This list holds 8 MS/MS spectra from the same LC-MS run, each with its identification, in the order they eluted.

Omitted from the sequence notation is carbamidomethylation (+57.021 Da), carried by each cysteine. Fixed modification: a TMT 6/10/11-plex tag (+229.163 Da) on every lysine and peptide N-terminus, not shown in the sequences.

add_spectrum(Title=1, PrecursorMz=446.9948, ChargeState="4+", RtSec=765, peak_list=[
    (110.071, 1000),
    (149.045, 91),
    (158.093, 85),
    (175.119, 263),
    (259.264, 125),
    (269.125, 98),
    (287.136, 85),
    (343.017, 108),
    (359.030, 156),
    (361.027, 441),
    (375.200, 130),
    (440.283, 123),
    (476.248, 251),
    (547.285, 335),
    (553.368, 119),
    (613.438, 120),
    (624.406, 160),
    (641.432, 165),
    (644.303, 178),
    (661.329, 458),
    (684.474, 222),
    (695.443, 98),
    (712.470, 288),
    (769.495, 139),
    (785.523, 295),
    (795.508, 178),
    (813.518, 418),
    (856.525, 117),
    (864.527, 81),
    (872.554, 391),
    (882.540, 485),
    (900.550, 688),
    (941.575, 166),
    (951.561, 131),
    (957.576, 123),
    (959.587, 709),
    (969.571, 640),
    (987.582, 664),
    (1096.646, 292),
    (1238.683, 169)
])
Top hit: RALAATSSHNATAER (99%)
Bond coverage: 10 of 14
Fragment matches: immonium H 110.07; a8 959.59; b7 900.55; b8 987.58; b8-H2O 969.57; b7-H2O 882.54; y6 661.33; b6 813.52; a7 872.55; y5 547.29; a6 785.52; b5 712.47; y1 175.12; y4 476.25; a5 684.47; b6-H2O 795.51; y6-NH3 644.30; b10 1238.68; b4 641.43; b4-NH3 624.41; y3 375.20; b2-NH3 440.28; a4 613.44; b3-NH3 553.37; b5-NH3 695.44; y1-NH3 158.09; y2-NH3 287.14

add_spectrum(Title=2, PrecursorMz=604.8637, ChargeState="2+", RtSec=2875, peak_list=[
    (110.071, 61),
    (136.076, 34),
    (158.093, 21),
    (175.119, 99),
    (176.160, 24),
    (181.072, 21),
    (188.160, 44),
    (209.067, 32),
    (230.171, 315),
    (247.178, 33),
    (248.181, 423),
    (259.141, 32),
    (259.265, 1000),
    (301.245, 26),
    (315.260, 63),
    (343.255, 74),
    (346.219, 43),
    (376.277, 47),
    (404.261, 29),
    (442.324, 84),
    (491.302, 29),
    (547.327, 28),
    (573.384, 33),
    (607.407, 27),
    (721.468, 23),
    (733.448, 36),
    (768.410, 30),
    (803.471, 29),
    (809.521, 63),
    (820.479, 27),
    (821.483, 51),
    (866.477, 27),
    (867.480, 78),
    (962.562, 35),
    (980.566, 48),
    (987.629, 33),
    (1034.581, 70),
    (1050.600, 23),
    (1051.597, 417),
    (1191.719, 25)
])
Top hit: IVYQSLTR (90%)
Bond coverage: 5 of 7
Fragment matches: tag ion 230.17; y1 175.12; b2 442.32; b1 343.26; a1 315.26; b4 733.45; immonium Y 136.08; y2-NH3 259.14; y7 866.48; b5 820.48; y1-NH3 158.09

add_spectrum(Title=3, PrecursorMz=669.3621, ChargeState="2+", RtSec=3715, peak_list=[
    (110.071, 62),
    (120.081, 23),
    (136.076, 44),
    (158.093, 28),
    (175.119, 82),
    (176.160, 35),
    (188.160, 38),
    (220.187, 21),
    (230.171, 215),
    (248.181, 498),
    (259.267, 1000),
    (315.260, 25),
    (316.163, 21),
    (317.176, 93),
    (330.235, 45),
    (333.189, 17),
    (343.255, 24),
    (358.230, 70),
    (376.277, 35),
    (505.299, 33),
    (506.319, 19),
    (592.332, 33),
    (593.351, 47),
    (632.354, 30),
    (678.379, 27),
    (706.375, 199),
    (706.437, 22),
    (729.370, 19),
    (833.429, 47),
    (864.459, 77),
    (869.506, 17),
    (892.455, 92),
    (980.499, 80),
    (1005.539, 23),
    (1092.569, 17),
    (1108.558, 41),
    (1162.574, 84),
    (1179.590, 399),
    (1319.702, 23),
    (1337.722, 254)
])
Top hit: QFSNWLSAR (99%)
Bond coverage: 8 of 8
Fragment matches: parent 1337.72; tag ion 230.17; b4 706.38; b5 892.46; y1 175.12; y8 980.50; a5 864.46; b1 358.23; y7 833.43; a1 330.24; b2 505.30; b3 592.33; y5 632.35; y1-NH3 158.09; a4 678.38; b6 1005.54; immonium F 120.08; y3-NH3 316.16; y6-NH3 729.37; y3 333.19; b7 1092.57

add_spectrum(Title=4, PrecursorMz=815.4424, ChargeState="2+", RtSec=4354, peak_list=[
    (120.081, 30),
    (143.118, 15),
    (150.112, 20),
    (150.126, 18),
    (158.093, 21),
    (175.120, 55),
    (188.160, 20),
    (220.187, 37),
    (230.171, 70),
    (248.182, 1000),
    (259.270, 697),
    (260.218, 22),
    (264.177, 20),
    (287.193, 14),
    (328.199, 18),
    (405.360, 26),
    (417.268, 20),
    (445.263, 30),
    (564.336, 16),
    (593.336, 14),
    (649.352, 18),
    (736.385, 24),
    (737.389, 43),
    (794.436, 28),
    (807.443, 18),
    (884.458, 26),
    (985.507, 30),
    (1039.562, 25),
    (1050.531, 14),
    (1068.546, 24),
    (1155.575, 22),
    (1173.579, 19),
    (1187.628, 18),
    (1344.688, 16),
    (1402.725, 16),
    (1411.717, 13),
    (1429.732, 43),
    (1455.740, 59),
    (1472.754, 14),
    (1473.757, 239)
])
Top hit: GGTFGSFTTSIGLR (90%)
Bond coverage: 5 of 13
Fragment matches: tag ion 230.17; y1 175.12; immonium F 120.08; b3 445.26; b6 736.39; y1-NH3 158.09; a3 417.27; y3-NH3 328.20; b5 649.35; b1 287.19

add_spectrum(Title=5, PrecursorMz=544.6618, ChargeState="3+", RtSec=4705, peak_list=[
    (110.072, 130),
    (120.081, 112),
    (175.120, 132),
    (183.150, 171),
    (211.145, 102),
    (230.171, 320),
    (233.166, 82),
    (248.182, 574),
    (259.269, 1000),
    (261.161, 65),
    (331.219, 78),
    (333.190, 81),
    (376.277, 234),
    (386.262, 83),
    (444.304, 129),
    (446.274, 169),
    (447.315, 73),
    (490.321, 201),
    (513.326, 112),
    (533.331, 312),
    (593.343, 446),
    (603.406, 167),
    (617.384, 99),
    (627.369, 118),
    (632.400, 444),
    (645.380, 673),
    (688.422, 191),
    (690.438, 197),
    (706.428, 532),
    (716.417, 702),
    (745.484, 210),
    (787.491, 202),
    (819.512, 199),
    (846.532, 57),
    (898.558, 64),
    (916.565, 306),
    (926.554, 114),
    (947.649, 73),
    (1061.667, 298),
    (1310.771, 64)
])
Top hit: TISNAPIIFISAR (99%)
Bond coverage: 10 of 12
Fragment matches: b5 716.42; b4 645.38; y6 706.43; y5 593.34; tag ion 230.17; y8 916.57; y7 819.51; y6-H2O 688.42; PI-CO internal 183.15; y4 446.27; y1 175.12; b2 444.30; b4-H2O 627.37; b7 926.55; immonium F 120.08; b3-H2O 513.33; PI internal 211.15; a4 617.38; IF-CO internal 233.17; y3 333.19; b1 331.22; IF internal 261.16; y8-H2O 898.56

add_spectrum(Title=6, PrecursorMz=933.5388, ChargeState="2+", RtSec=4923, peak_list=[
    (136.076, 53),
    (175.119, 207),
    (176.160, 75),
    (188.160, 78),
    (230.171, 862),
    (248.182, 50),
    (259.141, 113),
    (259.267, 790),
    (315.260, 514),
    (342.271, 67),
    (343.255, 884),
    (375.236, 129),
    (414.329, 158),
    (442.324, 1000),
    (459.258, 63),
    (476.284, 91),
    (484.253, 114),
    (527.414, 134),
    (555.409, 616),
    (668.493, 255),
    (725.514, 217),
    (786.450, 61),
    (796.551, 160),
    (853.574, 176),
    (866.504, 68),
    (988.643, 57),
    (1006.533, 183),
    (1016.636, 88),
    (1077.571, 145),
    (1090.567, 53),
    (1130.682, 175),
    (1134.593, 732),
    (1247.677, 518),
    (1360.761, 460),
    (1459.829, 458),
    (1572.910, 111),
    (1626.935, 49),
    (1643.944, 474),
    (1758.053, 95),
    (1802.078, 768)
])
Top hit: IVILGAGYGGLM[Oxidation]TVTR (99%)
Bond coverage: 12 of 15
Fragment matches: b2 442.32; b1 343.26; tag ion 230.17; y12-CH4SO 1134.59; b3 555.41; y13-CH4SO 1247.68; a1 315.26; y14-CH4SO 1360.76; y15-CH4SO 1459.83; b4 668.49; b5 725.51; y1 175.12; y10-CH4SO 1006.53; b7 853.57; b10 1130.68; b6 796.55; a2 414.33; y11-CH4SO 1077.57; a3 527.41; y3 375.24; y2-NH3 259.14; b14-H2O 1572.91; y4 476.28; b8 1016.64; y4-NH3 459.26; y8-CH4SO 786.45; a8 988.64; immonium Y 136.08

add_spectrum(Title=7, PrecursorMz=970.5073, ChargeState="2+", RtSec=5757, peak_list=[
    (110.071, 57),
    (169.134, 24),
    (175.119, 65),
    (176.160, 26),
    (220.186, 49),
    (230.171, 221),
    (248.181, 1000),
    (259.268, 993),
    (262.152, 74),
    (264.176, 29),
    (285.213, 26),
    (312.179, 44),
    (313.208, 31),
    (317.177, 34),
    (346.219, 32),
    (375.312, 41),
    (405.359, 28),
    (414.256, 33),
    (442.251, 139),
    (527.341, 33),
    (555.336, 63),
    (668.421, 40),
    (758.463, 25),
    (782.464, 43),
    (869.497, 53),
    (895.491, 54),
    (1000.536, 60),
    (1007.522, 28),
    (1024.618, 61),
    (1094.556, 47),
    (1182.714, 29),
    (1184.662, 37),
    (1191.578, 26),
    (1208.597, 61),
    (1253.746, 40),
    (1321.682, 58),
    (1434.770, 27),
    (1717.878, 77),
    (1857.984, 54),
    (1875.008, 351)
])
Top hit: M[Oxidation]EILNSMLATLSESR (90%)
Bond coverage: 7 of 14
Fragment matches: tag ion 230.17; b2-CH4SO 442.25; y2 262.15; y1 175.12; b3-CH4SO 555.34; y11 1208.60; b7-CH4SO 1000.54; y12 1321.68; b6-CH4SO 869.50; y10 1094.56; b5-CH4SO 782.46; b4-CH4SO 668.42; b9-CH4SO 1184.66; y9 1007.52; y13 1434.77; y11-NH3 1191.58

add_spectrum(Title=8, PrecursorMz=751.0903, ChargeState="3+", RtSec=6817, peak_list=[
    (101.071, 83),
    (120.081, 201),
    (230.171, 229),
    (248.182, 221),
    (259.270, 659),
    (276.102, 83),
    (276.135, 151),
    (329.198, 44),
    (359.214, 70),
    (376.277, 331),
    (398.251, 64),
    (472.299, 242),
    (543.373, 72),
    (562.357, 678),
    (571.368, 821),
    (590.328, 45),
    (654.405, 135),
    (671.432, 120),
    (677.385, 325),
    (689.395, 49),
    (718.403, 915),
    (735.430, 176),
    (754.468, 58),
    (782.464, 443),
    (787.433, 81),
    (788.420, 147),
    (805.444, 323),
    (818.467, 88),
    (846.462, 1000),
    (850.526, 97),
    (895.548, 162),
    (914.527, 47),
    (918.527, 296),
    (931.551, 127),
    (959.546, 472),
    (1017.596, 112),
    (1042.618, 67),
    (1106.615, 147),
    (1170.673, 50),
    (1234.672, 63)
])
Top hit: ELVM[Oxidation]QIFQVIQDWK (99%)
Bond coverage: 13 of 13
Fragment matches: b5 846.46; b4 718.40; b3 571.37; y2 562.36; b6 959.55; b5-CH4SO 782.46; y1 376.28; y3 677.39; y4 805.44; y5 918.53; b2 472.30; tag ion 230.17; immonium F 120.08; b6-CH4SO 895.55; FQ internal 276.14; b7 1106.62; y4-NH3 788.42; b4-CH4SO 654.41; a6 931.55; y6 1017.60; a5 818.47; immonium Q 101.07; M[Oxidation]Q internal 276.10; y4-H2O 787.43; a3 543.37; b1 359.21; b7-CH4SO 1042.62; b8 1234.67; b8-CH4SO 1170.67

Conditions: In terms of species, the sample is from Bacillus subtilis PY79. Conditions of this sample: strain: PY79; material: mature spores; extract: high pH reversed-phase peptide fraction; fraction: 8. The protease here was trypsin. The data come from Orbitrap Fusion.